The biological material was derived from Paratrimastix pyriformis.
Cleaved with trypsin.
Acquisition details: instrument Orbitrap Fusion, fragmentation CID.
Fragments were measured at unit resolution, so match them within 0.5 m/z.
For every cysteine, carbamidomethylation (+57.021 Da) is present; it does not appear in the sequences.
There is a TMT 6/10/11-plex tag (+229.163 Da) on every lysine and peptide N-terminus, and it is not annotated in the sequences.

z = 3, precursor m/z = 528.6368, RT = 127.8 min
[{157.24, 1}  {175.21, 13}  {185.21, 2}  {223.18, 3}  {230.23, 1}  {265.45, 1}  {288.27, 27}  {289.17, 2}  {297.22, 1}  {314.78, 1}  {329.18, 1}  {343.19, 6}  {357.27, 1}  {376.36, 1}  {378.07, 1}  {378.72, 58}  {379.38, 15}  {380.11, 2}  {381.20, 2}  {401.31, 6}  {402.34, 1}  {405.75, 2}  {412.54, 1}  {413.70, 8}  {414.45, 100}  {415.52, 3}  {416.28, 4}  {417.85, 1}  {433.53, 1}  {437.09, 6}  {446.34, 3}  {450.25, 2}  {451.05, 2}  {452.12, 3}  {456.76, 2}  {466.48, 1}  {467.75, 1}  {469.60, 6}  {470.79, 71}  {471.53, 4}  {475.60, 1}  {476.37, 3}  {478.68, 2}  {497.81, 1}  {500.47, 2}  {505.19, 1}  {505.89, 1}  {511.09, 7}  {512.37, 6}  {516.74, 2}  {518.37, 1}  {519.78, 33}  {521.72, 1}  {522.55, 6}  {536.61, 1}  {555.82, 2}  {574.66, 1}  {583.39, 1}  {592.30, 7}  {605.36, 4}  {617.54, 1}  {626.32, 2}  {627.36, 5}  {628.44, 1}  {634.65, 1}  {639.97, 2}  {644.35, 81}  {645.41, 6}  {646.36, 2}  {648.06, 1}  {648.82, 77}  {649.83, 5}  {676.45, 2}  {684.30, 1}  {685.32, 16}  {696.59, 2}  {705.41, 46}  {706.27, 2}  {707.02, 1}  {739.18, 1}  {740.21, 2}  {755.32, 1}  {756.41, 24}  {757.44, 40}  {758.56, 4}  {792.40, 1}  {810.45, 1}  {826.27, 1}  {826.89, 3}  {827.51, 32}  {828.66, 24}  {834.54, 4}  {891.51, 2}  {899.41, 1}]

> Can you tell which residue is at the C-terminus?
Arginine (R)

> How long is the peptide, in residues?
Its length is 13 residues.

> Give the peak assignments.
175.21 y(1) +R
288.27 y(2) +L
401.31 y(3) +L
644.35 y(5) +DQ
757.44 y(6) +I
379.38 y(6)^2
450.25 y(8)^2 +AA
416.28 b(2) +VS
685.32 b(5) +DPG
756.41 b(6) +A
378.72 b(6)^2
827.51 b(7) +A
414.45 b(7)^2
470.79 b(8)^2 +I
592.30 b(10)^2 +DQ
648.82 b(11)^2 +L
705.41 b(12)^2 +L
512.37 y(4)-NH3
626.32 y(5)-H2O
627.36 y(5)-NH3
639.97 b(11)-H2O^2
402.34 y(3)+i
645.41 y(5)+i
758.56 y(6)+i

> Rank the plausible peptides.
VSDPGAAIDQLLR, 0.99